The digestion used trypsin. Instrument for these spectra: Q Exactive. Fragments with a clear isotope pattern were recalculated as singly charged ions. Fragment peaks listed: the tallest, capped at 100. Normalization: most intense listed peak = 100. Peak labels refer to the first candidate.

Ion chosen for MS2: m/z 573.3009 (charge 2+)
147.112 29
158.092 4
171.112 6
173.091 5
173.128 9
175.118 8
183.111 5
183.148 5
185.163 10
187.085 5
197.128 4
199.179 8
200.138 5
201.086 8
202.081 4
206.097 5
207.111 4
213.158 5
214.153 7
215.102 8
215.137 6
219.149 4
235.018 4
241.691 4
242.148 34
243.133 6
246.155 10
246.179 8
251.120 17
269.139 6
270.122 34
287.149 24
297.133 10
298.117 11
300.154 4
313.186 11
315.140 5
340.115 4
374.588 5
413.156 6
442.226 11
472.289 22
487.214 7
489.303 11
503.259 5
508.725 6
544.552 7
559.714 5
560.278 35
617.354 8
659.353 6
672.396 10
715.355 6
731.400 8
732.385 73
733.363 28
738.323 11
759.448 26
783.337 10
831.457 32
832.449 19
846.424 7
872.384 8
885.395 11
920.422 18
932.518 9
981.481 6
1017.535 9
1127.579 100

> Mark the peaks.
147.11 y1+; 246.18 y2+; 287.15 a2+; 297.13 b2-H2O+; 298.12 b2-NH3+; 315.14 b2+; 489.30 y5+; 617.35 y6+; 715.36 y7-NH3+; 732.39 y7+; 783.34 b7-H2O+; 831.46 y8+; 981.48 b9-H2O+; 1017.54 y9+

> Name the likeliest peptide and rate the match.
  QWVDQSGVVK: 99%